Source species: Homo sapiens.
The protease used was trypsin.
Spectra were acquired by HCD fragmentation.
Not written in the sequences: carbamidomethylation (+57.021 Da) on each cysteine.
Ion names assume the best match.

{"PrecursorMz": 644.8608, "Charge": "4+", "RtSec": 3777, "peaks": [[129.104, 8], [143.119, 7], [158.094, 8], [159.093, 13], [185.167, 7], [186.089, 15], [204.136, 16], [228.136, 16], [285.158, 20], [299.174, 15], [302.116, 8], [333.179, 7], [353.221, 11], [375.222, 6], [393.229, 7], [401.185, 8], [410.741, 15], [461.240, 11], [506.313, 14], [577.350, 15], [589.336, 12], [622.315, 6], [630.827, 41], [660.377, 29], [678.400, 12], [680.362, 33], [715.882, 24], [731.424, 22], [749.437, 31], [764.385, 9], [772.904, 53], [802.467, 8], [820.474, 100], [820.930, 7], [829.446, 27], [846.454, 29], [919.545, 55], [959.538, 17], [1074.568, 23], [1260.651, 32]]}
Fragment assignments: 204.14 y2; 333.18 y3; 461.24 y4; 589.34 y5; 660.38 y6; 846.45 y7; 959.54 y8; 1074.57 y9; 1260.65 y10; 630.83 y10++; 680.36 y11++; 715.88 y12++; 772.90 y13++; 829.45 y14++; 393.23 b4; 506.31 b5; 577.35 b6; 678.40 b7; 749.44 b8; 375.22 b8++; 820.47 b9; 410.74 b9++; 919.55 b10; 622.32 y10-NH3++; 764.39 y13-NH3++; 820.93 y14-NH3++; 731.42 b8-H2O; 802.47 b9-H2O; 129.10 a2; 158.09 internal NA-CO; 186.09 internal NA; 228.14 internal LN; 285.16 internal NAV; 299.17 internal LNA; 302.12 internal WD; 401.19 internal VWD; 159.09 immonium W
Matches:
#1 GVVHLATAAVLNAVWDLWAKQEGK - very high
Elemental formula: C119H186N32O32 | Monoisotopic mass: 2575.3911 Da | Error: +8.9 ppm | Share of listed intensity explained: 97% | Organism: Homo sapiens | Neutral mass: 2575.414 Da | Residues whose order the peaks leave open: G1-H4, G23-K24